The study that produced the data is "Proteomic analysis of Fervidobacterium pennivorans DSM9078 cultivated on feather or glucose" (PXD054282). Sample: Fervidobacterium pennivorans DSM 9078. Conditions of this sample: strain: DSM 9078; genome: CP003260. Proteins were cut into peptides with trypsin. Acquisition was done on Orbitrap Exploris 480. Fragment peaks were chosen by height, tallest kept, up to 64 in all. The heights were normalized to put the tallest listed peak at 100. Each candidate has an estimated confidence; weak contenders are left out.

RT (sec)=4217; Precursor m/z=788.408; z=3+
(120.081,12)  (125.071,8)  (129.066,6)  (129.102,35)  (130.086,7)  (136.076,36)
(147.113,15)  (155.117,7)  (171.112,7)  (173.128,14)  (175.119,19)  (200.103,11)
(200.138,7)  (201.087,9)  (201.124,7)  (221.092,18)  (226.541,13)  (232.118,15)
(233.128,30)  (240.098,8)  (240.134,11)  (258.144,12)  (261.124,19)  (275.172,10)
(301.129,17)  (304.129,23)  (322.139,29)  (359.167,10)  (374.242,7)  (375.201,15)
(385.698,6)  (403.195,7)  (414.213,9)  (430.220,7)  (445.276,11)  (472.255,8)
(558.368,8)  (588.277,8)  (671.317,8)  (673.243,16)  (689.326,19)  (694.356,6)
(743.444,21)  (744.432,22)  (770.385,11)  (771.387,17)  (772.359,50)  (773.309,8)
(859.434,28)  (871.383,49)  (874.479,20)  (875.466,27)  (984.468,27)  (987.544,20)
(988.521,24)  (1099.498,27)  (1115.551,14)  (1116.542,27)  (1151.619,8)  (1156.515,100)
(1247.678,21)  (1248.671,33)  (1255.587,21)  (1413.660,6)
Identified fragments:
147.113  y1+
275.172  y2+
374.242  y3+
445.276  y4+
558.368  y5+
744.432  y7+
875.466  y8+
1151.619  y10+
1248.671  y11+
588.277  b6+
689.326  b7+
859.434  b9+
430.220  b9++
1115.551  b11+
129.102  y1-H2O+
130.086  y1-NH3+
258.144  y2-NH3+
671.317  b7-H2O+
770.385  b8-H2O+
385.698  b8-H2O++
136.076  imm. Y
Best hit: KGEMAATVAQQPYLMGQ(deam)LAVQK [60%] or KGEMAATVAQQ(deam)PYLMGQLAVQK [15%] or KGEMAATVAQ(deam)QPYLMGQLAVQK [15%]
Measured neutral mass: 2362.202 Da